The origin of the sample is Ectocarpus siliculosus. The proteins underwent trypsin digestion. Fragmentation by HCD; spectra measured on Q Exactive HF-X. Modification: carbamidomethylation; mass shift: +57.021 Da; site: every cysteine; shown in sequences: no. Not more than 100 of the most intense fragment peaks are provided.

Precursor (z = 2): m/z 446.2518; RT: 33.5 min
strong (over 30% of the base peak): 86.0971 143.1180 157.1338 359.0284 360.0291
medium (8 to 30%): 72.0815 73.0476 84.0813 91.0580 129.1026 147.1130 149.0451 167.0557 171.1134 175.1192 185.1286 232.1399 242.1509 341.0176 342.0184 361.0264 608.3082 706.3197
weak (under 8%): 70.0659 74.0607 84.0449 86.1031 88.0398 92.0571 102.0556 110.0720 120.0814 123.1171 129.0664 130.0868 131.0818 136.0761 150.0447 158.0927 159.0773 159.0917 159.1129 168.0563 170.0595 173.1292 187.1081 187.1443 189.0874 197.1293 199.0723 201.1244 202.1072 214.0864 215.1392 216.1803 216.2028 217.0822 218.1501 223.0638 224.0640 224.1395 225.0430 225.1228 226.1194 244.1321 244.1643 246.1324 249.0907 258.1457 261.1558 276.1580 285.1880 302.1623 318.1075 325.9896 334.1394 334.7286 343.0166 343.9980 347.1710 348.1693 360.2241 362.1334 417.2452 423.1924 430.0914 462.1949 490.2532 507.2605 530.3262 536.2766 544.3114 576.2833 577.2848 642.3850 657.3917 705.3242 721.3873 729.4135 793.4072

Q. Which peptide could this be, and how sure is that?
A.
#1 GLITM[Oxidation]VNK 99%

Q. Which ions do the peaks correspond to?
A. y1 147.1130, y2 261.1558, y3 360.2241, y4 507.2605, y5 608.3082, y6 721.3873, b2 171.1134, y1-H2O 129.1026, y1-NH3 130.0868, y2-NH3 244.1321, y5-CH4SO 544.3114, y6-CH4SO 657.3917, a2 143.1180, immonium V 72.0815, immonium T 74.0607, immonium K-NH3 84.0813, immonium L/I 86.0971